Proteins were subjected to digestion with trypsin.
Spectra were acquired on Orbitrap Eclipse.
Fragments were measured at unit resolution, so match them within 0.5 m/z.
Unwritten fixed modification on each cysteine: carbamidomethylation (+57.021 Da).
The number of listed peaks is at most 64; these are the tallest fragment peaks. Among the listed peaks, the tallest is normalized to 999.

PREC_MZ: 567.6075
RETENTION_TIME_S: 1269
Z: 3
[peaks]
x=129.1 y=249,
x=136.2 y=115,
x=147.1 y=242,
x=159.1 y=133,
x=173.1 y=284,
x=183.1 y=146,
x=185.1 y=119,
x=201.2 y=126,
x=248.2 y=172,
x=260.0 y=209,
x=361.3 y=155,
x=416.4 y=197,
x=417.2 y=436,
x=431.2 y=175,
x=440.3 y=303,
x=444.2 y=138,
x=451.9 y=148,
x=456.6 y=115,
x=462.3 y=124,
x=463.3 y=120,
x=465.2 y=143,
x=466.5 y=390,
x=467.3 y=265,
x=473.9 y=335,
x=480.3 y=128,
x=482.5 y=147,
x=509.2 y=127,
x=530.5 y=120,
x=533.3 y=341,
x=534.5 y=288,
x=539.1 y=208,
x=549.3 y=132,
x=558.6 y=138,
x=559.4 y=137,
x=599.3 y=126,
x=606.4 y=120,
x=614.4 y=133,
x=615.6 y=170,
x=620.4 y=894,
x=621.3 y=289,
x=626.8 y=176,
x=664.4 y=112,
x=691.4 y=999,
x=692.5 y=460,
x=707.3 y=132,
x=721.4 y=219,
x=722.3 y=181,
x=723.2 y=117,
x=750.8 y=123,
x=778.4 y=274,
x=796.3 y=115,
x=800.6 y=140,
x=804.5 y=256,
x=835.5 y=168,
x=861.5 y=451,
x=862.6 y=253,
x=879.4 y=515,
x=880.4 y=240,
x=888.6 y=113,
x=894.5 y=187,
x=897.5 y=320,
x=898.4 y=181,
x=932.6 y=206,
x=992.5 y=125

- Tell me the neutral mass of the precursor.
  1699.801 Da, where the mass equals 3 times (m/z − 1.00728).

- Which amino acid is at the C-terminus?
  Lysine, symbol K.

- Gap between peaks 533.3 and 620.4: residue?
  Observed difference: 87.1. Matching residue: serine (S). Residue mass: 87.0.

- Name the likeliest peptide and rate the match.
  - EAAAHSDGGTLASGDLTK: confident

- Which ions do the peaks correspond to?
  147.1	y(1)
248.2	y(2)
361.3	y(3)
533.3	y(5)
620.4	y(6)
691.4	y(7)
804.5	y(8)
201.2	b(2)
480.3	b(5)
796.3	b(9)
897.5	b(10)
888.6	y(9)-NH3
183.1	b(2)-H2O
462.3	b(5)-H2O
549.3	b(6)-H2O
879.4	b(10)-H2O
440.3	b(10)-H2O(2+)
992.5	b(11)-H2O
621.3	y(6) 13C
692.5	y(7) 13C
880.4	b(10)-H2O 13C
898.4	b(10) 13C

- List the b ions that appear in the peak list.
  b2, b5, b9 and b10.

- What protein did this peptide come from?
  Uncharacterized protein (TGME49_276890, A0A125YIQ5), residues 257 to 274.